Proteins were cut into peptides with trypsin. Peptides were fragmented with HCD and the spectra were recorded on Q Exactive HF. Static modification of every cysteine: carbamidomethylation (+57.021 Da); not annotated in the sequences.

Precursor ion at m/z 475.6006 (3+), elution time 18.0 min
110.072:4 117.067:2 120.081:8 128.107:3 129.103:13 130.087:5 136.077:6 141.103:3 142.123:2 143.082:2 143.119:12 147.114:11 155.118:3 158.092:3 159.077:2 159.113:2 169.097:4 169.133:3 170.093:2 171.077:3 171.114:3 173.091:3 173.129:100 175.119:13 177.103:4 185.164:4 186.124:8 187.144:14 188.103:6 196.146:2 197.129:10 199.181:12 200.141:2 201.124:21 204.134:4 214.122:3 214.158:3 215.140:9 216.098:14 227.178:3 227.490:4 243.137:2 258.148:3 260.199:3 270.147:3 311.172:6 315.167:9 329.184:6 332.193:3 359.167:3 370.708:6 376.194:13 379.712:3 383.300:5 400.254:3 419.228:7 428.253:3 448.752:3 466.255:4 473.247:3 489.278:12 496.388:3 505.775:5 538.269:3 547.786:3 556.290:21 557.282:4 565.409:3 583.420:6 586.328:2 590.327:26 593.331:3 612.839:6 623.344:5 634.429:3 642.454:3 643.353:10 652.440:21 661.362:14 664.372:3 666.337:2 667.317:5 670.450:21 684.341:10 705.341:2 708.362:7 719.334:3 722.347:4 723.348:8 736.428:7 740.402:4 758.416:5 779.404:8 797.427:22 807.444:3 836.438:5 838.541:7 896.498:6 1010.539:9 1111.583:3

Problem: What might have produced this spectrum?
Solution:
- TVLTNVLQHSNAK, 99%

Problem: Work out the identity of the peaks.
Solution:
ion	m/z
y1	147.114
y3	332.193
y4	419.228
y5	556.290
y6	684.341
y7	797.427
y8	896.498
y8++	448.752
y9	1010.539
y9++	505.775
y10	1111.583
y11++	612.839
b2	201.124
y1-H2O	129.103
y1-NH3	130.087
y2-H2O	200.141
y3-NH3	315.167
y5-H2O	538.269
y6-H2O	666.337
y6-NH3	667.317
y7-H2O	779.404
y10-NH3++	547.786
a2	173.129
internal LTN-H2O	311.172
internal LTN	329.184
internal VLTN	428.253
immonium H	110.072

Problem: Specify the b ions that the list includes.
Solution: b2.